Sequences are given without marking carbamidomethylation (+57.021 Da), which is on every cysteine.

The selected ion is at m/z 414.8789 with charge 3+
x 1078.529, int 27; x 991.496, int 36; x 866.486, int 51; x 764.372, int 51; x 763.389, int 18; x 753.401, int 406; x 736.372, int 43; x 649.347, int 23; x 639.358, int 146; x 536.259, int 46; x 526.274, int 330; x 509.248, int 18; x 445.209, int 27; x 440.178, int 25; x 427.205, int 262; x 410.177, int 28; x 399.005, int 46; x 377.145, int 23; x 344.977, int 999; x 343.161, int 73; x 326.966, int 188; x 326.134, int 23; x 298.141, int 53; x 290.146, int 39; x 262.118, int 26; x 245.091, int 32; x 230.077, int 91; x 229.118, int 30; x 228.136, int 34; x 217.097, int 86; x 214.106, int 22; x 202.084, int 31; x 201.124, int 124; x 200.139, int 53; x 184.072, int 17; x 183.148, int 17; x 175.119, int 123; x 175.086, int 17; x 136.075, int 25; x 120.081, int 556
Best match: FNDINIVHDR (0.99)
Elemental formula: C54H83N17O17; Calculated monoisotopic mass: 1241.6153 Da; Explained intensity: 60%; Backbone bonds with an ion: 8 of 9; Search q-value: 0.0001; Protein's organism: Trichoplusia ni; Observed mass: 1241.615 Da
Fragment ions: 120.081 is imm(F), 753.401 is y6, 526.274 is y4, 427.205 is y3, 639.358 is y5, 201.124 is int(DI-CO), 175.119 is y1, 230.077 is int(ND), 343.161 is int(NDI), 200.139 is int(IN-CO), 866.486 is y7, 736.372 is y6-NH3, 290.146 is y2, 228.136 is int(IN), 245.091 is b2-NH3, 202.084 is int(ND-CO), 229.118 is int(DI), 410.177 is y3-NH3, 1078.529 is y9-NH3, 262.118 is b2, 377.145 is b3, 214.106 is y3++, 509.248 is y4-NH3

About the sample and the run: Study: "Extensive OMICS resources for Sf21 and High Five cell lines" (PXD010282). The study covers Spodoptera frugiperda and Trichoplusia ni. Sample details: strain: High Five; material: cells; extract: tryptic peptides, high pH reversed-phase prefractionated; method: MaxQuant Andromeda peak list, HCD FTMS. Digestion: trypsin. Where isotope peaks gave a fragment's charge, it was converted to its singly charged m/z.